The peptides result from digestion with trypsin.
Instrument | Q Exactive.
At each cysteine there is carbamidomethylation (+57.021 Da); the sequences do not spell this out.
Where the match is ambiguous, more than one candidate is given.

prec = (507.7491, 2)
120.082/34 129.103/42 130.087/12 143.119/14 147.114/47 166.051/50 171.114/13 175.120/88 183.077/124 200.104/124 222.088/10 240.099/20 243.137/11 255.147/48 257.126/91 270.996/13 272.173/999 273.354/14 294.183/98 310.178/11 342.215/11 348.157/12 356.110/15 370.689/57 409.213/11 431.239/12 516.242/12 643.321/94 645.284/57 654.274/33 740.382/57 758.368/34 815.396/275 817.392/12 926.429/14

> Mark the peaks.
mz,ion
175.12,y1
272.17,y2
516.24,y4
645.28,y5
758.37,y6
815.40,y7
200.10,b2
257.13,b3
255.15,y2-NH3
370.69,y6-H2O++
926.43,y8-NH3
183.08,b2-NH3
240.10,b3-NH3
143.12,int(GL-CO)
171.11,int(GL)
243.14,int(LE)

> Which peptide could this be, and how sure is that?
* AQGLEEDPR	99%

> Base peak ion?
mz=272.173; ion=y2; description=the last 2 residues (PR), charge 1+

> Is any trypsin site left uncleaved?
Zero.

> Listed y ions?
y1, y2, y4, y5, y6 and y7.